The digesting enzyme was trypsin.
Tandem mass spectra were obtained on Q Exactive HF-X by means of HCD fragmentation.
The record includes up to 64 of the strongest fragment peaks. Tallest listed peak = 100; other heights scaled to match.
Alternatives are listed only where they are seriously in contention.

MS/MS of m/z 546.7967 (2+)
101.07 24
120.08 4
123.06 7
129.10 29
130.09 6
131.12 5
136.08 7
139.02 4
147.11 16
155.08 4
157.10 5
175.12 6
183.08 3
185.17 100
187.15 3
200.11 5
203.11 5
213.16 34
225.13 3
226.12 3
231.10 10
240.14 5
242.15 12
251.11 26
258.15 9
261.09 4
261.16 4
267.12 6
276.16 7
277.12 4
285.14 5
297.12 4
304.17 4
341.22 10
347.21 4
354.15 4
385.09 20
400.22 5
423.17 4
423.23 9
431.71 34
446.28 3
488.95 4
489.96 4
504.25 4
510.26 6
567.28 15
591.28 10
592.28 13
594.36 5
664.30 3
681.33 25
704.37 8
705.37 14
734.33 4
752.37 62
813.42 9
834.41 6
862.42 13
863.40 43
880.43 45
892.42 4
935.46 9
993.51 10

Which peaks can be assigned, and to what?
147.11 = y1 +K, 276.16 = y2 +E, 423.23 = y3 +F, 510.26 = y4 +S, 567.28 = y5 +G, 681.33 = y6 +N, 752.37 = y7 +A, 880.43 = y8 +Q, 993.51 = y9 +L, 213.16 = b2 +VL, 341.22 = b3 +Q, 129.10 = y1-H2O, 130.09 = y1-NH3, 258.15 = y2-H2O, 664.30 = y6-NH3, 862.42 = y8-H2O, 863.40 = y8-NH3, 431.71 = y8-H2O 2+, 185.17 = a2, 200.11 = internal QA, 242.15 = internal LQ, 277.12 = internal FE, 101.07 = Imm-Q, 120.08 = Imm-F

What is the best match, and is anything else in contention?
VLQANGSFEK
Match confidence: 99%

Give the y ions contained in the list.
y1, y2, y3, y4, y5, y6, y7, y8 and y9.

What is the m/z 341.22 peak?
m/z 341.22 is due to b3, that is, the first 3 residues (VLQ), charge 1+.